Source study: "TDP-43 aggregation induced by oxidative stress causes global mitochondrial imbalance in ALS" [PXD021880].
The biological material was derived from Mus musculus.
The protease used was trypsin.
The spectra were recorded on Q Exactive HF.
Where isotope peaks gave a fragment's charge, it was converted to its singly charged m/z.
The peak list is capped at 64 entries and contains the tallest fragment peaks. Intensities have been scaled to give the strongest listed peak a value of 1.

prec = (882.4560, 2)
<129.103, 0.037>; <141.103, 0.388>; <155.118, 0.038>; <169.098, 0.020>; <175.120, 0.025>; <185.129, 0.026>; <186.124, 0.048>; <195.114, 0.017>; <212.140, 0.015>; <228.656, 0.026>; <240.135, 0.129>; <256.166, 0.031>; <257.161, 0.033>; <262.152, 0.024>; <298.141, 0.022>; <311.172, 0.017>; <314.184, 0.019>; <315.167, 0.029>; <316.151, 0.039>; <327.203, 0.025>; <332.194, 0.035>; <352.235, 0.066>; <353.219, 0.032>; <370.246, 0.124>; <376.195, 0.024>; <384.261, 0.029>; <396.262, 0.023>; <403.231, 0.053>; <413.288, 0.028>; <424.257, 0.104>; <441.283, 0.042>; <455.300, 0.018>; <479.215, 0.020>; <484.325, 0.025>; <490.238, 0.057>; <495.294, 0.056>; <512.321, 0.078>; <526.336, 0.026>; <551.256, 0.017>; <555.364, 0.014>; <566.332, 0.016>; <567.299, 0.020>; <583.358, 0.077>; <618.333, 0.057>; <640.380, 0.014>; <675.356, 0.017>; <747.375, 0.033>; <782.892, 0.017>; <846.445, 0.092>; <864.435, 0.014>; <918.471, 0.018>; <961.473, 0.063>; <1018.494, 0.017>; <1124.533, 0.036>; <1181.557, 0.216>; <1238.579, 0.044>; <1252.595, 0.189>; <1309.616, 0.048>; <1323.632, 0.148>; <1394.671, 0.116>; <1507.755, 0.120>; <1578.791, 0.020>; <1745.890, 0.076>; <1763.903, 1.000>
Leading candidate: (+57.02)-KALAAAGYDVEKNNSR [likely, 70%] / K(+57.02)ALAAAGYDVEKNNSR [long shot, 20%]
Explained peaks under the best match: 175.120: y1, 262.152: y2, 376.195: y3, 490.238: y4, 618.333: y5, 747.375: y6, 846.445: y7, 961.473: y8, 1124.533: y9, 1181.557: y10, 1252.595: y11, 1323.632: y12, 1394.671: y13, 1507.755: y14, 1578.791: y15, 186.124: b1, 257.161: b2, 370.246: b3, 441.283: b4, 512.321: b5, 583.358: b6, 640.380: b7, 918.471: b9, 240.135: b2-17, 352.235: b3-18, 353.219: b3-17, 424.257: b4-17, 495.294: b5-17, 566.332: b6-17, 413.288: a4, 484.325: a5, 555.364: a6, 1763.903: p, 185.129: internal AL, 256.166: internal ALA, 327.203: internal ALAA